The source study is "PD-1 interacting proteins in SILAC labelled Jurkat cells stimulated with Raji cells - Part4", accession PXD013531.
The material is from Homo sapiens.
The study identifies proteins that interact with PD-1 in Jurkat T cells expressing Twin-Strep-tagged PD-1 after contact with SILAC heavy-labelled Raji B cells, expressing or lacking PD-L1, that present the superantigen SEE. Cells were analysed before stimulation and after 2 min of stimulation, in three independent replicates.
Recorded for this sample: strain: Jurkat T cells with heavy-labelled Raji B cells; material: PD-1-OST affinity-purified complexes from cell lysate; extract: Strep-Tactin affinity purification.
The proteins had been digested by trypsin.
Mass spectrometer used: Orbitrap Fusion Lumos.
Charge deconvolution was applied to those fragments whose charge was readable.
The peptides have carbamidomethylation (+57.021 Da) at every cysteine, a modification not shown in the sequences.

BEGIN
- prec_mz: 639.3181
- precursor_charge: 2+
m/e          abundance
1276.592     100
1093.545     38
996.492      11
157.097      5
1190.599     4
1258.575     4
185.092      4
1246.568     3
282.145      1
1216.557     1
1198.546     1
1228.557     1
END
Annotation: y9 = 996.49, y10 = 1093.55, y11 = 1190.60, b2 = 185.09, b3 = 282.15, a2 = 157.10
Suggested sequence: SPPPGMGLNQNR(+10)
Match confidence: moderate